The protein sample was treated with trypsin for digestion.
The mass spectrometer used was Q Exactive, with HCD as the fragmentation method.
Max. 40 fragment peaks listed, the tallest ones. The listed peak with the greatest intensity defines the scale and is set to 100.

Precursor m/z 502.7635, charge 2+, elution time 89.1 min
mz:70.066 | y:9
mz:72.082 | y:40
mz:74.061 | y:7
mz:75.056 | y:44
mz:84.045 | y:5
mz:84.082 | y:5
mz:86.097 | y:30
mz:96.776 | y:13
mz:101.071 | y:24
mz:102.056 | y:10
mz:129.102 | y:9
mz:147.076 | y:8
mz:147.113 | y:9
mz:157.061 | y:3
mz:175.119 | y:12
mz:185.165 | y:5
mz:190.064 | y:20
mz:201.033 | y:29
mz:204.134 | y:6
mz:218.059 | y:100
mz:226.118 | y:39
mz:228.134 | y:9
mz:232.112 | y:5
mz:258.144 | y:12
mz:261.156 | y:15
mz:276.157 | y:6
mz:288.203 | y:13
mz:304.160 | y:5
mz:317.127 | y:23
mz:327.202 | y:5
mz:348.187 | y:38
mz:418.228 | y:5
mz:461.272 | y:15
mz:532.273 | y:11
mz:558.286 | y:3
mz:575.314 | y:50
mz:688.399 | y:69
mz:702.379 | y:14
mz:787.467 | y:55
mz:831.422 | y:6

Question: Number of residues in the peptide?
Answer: 10 residues.

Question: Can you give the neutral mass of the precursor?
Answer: Result 1003.512 Da; calc: (m/z − 1.00728) × 2.

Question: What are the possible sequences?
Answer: GC[+57.0215]VINISGGK
P(correct): 99%

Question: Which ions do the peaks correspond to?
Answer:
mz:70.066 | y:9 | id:unassigned
mz:72.082 | y:40 | id:Imm-V
mz:74.061 | y:7 | id:unassigned
mz:75.056 | y:44 | id:unassigned
mz:84.045 | y:5 | id:unassigned
mz:84.082 | y:5 | id:Imm-K-17
mz:86.097 | y:30 | id:Imm-L/I
mz:96.776 | y:13 | id:unassigned
mz:101.071 | y:24 | id:unassigned
mz:102.056 | y:10 | id:unassigned
mz:129.102 | y:9 | id:y1-18
mz:147.076 | y:8 | id:unassigned
mz:147.113 | y:9 | id:y1
mz:157.061 | y:3 | id:unassigned
mz:175.119 | y:12 | id:unassigned
mz:185.165 | y:5 | id:unassigned
mz:190.064 | y:20 | id:a2
mz:201.033 | y:29 | id:unassigned
mz:204.134 | y:6 | id:y2
mz:218.059 | y:100 | id:b2
mz:226.118 | y:39 | id:unassigned
mz:228.134 | y:9 | id:int IN
mz:232.112 | y:5 | id:unassigned
mz:258.144 | y:12 | id:int ISG
mz:261.156 | y:15 | id:y3
mz:276.157 | y:6 | id:unassigned
mz:288.203 | y:13 | id:unassigned
mz:304.160 | y:5 | id:unassigned
mz:317.127 | y:23 | id:b3
mz:327.202 | y:5 | id:int VIN
mz:348.187 | y:38 | id:y4
mz:418.228 | y:5 | id:unassigned
mz:461.272 | y:15 | id:y5
mz:532.273 | y:11 | id:unassigned
mz:558.286 | y:3 | id:y6-17
mz:575.314 | y:50 | id:y6
mz:688.399 | y:69 | id:y7
mz:702.379 | y:14 | id:unassigned
mz:787.467 | y:55 | id:y8
mz:831.422 | y:6 | id:unassigned

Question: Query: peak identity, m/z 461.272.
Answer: The peak at m/z 461.272 is y5: the last 5 residues (ISGGK), charge 1+.